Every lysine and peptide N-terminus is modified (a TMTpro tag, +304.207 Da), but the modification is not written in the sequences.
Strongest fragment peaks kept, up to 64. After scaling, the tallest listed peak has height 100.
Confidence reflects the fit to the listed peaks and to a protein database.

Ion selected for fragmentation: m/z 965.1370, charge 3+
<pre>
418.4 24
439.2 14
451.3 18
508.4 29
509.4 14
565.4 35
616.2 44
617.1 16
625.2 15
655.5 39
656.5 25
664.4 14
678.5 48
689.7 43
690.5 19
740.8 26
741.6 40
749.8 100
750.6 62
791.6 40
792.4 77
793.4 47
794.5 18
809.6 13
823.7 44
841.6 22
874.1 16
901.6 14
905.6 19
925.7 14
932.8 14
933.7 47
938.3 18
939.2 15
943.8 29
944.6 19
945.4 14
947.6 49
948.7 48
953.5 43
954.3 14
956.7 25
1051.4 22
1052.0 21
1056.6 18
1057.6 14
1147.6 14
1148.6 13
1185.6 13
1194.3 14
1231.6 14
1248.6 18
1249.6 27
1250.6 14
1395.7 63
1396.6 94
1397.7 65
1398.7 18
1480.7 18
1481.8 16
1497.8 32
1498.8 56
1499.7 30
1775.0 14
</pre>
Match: ETEQPEETFPNTETN[Deamidated]GEFGK
Match confidence: fairly high
Other contenders: ETEQPEETFPN[Deamidated]TETNGEFGK - very low
Modified residues: deamidation on N15 | Theoretical neutral mass: 2892.3798 Da | Mass error: +3.2 ppm | Backbone bonds with an ion: 11 of 19 | From protein: Heterogeneous nuclear ribonucleoprotein K (HNRNPK, P61978) | Organism: Homo sapiens | Precursor neutral mass: 2892.389 Da | Residues whose order the peaks leave open: E1-E3, P5-E6, P10-E13, T14-N15, G16-E17
Marked peaks for the leading candidate: 451.3 is y1; 508.4 is y2; 655.5 is y3; 664.4 is b3; 749.8 is y11^2; 792.4 is b4; 793.4 is b4 iso1; 823.7 is y12^2; 841.6 is y5; 874.1 is y13^2; 938.3 is y14^2; 1051.4 is y16^2; 1057.6 is y7; 1147.6 is b7; 1148.6 is b7 iso1; 1231.6 is b8-NH3; 1248.6 is b8; 1395.7 is b9; 1480.7 is y11-H2O; 1481.8 is y11-H2O iso1; 1498.8 is y11; 1499.7 is y11 iso1

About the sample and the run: In terms of species, the sample is from Homo sapiens. Recorded for this sample: strain: HEK293T; material: cultured cells; extract: AHA-labelled newly synthesized proteins, streptavidin enrichment. Enzyme: trypsin. Run on Orbitrap Fusion Lumos, fragmented with CID. Low-resolution MS/MS; allow 0.5 m/z on fragment masses.